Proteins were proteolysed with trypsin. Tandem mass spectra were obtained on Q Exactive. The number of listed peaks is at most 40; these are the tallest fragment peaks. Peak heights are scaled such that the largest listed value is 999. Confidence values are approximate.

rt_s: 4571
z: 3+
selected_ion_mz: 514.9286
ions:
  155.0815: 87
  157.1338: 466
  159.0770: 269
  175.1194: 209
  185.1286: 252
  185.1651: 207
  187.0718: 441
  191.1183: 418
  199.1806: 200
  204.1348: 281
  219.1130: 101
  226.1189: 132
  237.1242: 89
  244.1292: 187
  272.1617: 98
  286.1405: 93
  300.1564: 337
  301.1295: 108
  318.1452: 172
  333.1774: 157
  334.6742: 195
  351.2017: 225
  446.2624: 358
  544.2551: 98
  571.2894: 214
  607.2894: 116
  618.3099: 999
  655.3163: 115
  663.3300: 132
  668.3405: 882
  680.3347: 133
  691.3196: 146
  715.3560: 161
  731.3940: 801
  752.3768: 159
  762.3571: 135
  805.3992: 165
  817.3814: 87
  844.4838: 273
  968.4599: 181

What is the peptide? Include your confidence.
IAFDKYHPGYFGK, 0.99

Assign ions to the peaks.
157.1338,a2
185.1286,b2
204.1348,y2
318.1452,PGY internal
334.6742,y6++
351.2017,y3
544.2551,DKYH internal
571.2894,y5
668.3405,y6
715.3560,y12++
805.3992,y7
968.4599,y8

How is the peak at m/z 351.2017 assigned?
Peak at m/z 351.2017, assigned y3: the last 3 residues (FGK), charge 1+.

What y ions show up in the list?
y2, y3, y5, y6, y7, y8 and y12.

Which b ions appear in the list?
b2.

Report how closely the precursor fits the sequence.
Using the theoretical m/z of 514.9295, one obtains an error of -1.8 ppm.